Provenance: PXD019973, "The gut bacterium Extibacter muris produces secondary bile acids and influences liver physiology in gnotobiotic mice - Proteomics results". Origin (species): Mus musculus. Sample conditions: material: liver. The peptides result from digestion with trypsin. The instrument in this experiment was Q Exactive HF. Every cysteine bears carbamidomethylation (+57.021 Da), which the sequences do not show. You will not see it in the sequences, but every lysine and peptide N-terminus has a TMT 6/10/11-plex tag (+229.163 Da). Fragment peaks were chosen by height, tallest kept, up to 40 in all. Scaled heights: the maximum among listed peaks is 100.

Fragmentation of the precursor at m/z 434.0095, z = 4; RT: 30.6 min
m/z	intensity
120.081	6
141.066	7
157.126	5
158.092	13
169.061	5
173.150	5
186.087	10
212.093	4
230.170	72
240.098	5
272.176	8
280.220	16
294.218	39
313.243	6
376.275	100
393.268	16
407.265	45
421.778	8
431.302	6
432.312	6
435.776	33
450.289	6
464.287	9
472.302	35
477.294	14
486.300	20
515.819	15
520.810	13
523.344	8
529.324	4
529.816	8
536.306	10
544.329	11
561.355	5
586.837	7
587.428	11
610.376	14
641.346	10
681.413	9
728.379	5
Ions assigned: y1 = 376.275, y3 = 561.355, b1 = 587.428, b1 2+ = 294.218, b3 2+ = 407.265, b4 2+ = 435.776, b5 2+ = 486.300, b6 2+ = 529.816, b7 2+ = 586.837, y3-NH3 = 544.329, b5-H2O 2+ = 477.294, b6-H2O 2+ = 520.810, internal QG-CO = 158.092, internal QG = 186.087, tag ion = 230.170
Rank 1: KPEGTSNQGK
Reliability: 99%
Modifications: only the fixed ones; Calculated monoisotopic mass: 1732.0088 Da; Precursor error: +0.1 ppm; Matched intensity: 64%; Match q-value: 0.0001; Protein's organism: Mus musculus; Precursor neutral mass: 1732.009 Da